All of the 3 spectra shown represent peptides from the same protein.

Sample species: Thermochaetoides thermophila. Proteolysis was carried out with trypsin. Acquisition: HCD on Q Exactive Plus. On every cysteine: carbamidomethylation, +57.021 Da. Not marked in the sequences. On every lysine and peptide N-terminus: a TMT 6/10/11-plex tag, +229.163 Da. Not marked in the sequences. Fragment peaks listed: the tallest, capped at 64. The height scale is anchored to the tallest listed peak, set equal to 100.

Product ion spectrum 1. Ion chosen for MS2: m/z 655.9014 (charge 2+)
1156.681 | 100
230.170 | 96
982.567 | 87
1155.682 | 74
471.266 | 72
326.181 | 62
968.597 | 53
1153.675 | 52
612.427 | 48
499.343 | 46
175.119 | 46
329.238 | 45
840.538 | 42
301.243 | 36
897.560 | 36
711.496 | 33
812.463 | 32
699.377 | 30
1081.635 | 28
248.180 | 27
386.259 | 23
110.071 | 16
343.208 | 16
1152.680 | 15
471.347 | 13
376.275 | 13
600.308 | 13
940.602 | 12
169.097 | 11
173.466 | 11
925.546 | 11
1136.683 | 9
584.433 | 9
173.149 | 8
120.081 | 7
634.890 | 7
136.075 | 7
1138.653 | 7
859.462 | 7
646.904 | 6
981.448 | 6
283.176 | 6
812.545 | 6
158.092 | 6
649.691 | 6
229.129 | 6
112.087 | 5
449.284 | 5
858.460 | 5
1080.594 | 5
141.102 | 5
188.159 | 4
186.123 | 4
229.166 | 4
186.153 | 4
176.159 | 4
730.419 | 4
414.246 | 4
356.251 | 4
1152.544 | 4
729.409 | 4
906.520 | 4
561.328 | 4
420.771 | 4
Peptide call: VGLIVEGAPAR
Confidence in the match: 0.99
Peak labels:
| m/z | ion |
|---|---|
| 175.119 | y1 |
| 343.208 | y3 |
| 414.246 | y4 |
| 471.266 | y5 |
| 600.308 | y6 |
| 699.377 | y7 |
| 812.463 | y8 |
| 925.546 | y9 |
| 982.567 | y10 |
| 329.238 | b1 |
| 386.259 | b2 |
| 499.343 | b3 |
| 612.427 | b4 |
| 711.496 | b5 |
| 840.538 | b6 |
| 897.560 | b7 |
| 968.597 | b8 |
| 1136.683 | b10 |
| 158.092 | y1-NH3 |
| 229.129 | y2-NH3 |
| 326.181 | y3-NH3 |
| 301.243 | a1 |
| 471.347 | a3 |
| 584.433 | a4 |
| 812.545 | a6 |
| 940.602 | a8 |
| 141.102 | int. AP-CO |
| 169.097 | int. AP |
| 112.087 | imm R-NH3 |
| 230.170 | intact tag |

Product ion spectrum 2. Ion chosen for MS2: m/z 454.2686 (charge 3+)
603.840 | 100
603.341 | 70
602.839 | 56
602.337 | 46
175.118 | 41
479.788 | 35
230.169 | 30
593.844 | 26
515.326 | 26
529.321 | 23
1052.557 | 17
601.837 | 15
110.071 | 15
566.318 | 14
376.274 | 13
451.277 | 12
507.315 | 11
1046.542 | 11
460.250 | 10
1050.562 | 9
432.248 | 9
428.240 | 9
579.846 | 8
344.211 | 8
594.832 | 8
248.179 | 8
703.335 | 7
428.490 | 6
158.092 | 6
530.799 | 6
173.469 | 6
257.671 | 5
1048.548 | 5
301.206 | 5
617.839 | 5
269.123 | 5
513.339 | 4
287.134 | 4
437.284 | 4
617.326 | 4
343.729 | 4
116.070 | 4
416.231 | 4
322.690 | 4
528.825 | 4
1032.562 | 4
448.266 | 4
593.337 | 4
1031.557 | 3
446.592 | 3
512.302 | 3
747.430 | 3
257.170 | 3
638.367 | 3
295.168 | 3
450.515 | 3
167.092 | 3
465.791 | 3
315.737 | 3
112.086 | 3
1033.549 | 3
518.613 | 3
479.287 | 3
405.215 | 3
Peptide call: AKGGEGVER
Confidence in the match: 0.99
Peak labels:
| m/z | ion |
|---|---|
| 175.118 | y1 |
| 460.250 | y4 |
| 703.335 | y7 |
| 530.799 | y8^2 |
| 301.206 | b1 |
| 451.277 | b5^2 |
| 479.788 | b6^2 |
| 529.321 | b7^2 |
| 593.844 | b8^2 |
| 158.092 | y1-NH3 |
| 287.134 | y2-NH3 |
| 448.266 | precursor-H2O^3 |
| 112.086 | imm R-NH3 |
| 230.169 | intact tag |

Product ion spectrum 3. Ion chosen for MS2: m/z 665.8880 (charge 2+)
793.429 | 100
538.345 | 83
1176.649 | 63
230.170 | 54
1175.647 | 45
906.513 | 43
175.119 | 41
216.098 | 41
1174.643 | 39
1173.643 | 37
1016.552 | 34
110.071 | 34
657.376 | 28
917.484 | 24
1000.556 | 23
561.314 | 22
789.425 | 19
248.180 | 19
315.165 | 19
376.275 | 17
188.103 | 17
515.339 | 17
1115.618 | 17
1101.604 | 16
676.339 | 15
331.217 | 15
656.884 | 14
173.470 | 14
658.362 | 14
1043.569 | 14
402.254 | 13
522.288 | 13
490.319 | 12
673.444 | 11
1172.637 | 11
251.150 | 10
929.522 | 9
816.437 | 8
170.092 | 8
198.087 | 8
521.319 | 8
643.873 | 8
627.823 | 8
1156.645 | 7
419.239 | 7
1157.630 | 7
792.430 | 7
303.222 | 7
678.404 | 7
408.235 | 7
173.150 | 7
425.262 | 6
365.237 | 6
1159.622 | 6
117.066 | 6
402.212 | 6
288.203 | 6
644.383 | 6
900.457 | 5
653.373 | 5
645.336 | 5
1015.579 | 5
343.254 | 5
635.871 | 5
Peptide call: TALYDLHLR
Confidence in the match: 0.99
Peak labels:
| m/z | ion |
|---|---|
| 175.119 | y1 |
| 288.203 | y2 |
| 425.262 | y3 |
| 538.345 | y4 |
| 653.373 | y5 |
| 816.437 | y6 |
| 929.522 | y7 |
| 1000.556 | y8 |
| 331.217 | b1 |
| 402.254 | b2 |
| 515.339 | b3 |
| 678.404 | b4 |
| 793.429 | b5 |
| 906.513 | b6 |
| 1043.569 | b7 |
| 522.288 | b7^2 |
| 1156.645 | b8 |
| 408.235 | y3-NH3 |
| 521.319 | y4-NH3 |
| 303.222 | a1 |
| 1015.579 | a7 |
| 656.884 | precursor-H2O^2 |
| 657.376 | precursor-NH3^2 |
| 251.150 | int. LH |
| 110.071 | imm H |
| 230.170 | intact tag |

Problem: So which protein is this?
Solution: Aminomethyltransferase (CTHT_0009890, G0S0G0, Chaetomium thermophilum).

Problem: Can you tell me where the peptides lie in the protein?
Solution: TALYDLHLR (85-93), AKGGEGVER (386-394), VGLIVEGAPAR (397-407).

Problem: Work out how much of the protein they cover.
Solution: 29 of its 481 residues (6%).